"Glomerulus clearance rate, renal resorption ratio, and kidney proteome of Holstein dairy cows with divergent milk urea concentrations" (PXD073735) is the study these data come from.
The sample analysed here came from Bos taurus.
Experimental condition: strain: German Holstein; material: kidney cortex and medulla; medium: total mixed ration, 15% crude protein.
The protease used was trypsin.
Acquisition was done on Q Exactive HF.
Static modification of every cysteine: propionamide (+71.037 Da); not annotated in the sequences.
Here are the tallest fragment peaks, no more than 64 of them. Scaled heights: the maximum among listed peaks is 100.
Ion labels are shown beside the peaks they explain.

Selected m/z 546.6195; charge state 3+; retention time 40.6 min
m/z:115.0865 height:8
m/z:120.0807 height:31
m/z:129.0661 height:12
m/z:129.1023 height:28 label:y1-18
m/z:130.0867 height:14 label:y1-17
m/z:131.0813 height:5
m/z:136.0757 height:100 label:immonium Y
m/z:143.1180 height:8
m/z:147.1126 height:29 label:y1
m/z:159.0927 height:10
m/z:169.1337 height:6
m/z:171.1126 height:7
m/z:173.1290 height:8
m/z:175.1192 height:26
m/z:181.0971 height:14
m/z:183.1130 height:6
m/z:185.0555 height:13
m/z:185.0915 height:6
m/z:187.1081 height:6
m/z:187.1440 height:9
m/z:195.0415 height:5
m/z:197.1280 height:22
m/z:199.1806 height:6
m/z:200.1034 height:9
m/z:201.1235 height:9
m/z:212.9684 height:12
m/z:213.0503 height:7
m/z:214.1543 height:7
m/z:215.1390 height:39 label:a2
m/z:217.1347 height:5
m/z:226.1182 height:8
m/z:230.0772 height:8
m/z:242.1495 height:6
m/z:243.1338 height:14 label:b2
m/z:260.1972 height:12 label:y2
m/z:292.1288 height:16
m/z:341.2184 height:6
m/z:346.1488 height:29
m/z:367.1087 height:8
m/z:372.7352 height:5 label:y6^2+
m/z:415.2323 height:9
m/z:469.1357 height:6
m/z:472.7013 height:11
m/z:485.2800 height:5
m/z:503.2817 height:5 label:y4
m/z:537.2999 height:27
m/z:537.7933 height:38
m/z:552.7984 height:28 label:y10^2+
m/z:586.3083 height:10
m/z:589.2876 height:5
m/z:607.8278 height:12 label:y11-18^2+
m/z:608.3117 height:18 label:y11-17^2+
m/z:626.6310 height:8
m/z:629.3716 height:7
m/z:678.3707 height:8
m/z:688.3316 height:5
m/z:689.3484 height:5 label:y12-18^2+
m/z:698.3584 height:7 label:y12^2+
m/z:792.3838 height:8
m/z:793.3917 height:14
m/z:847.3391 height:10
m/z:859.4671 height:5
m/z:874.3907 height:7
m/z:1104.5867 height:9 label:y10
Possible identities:
#1 EIYQGTSDLKNELK (fairly confident)
Theoretical neutral mass: 1636.8308 Da
Precursor mass error: +3.6 ppm
Bond coverage: 6 of 13
Species: Bos taurus